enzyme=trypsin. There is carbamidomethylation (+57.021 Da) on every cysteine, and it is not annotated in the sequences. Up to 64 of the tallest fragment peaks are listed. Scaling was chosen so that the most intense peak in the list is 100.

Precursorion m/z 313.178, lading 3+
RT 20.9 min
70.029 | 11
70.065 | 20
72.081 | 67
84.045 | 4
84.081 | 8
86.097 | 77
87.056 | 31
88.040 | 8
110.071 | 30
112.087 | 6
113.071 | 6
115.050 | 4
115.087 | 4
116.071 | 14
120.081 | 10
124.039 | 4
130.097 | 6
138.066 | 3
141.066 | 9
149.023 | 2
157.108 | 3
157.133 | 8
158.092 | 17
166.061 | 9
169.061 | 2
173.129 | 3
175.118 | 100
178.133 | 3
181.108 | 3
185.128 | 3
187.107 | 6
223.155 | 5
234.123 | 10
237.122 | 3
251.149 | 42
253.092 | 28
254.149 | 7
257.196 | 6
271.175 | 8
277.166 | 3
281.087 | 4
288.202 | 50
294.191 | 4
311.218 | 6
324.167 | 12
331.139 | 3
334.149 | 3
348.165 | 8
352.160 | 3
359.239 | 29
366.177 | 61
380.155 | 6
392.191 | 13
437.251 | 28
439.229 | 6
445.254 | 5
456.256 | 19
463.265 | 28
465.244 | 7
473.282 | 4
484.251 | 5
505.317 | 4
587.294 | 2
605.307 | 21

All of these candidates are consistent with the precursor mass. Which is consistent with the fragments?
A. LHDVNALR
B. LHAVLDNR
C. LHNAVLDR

A (LHDVNALR). Matched b and y ions by option: 7 for A, 2 for B and 2 for C.

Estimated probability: 99%
Marked peaks:
immonium V 72.081
immonium L/I 86.097
immonium N 87.056
immonium D 88.040
immonium H 110.071
immonium R-NH3 112.087
y1-H2O+ 157.108
int AL-CO 157.133
y1-NH3+ 158.092
y1+ 175.118
int AL 185.128
a2+ 223.155
b2+ 251.149
int HD 253.092
y2-NH3+ 271.175
y2+ 288.202
b3-H2O+ 348.165
int HDV 352.160
y3+ 359.239
b3+ 366.177
a4+ 437.251
y4-NH3+ 456.256
b4+ 465.244
y4+ 473.282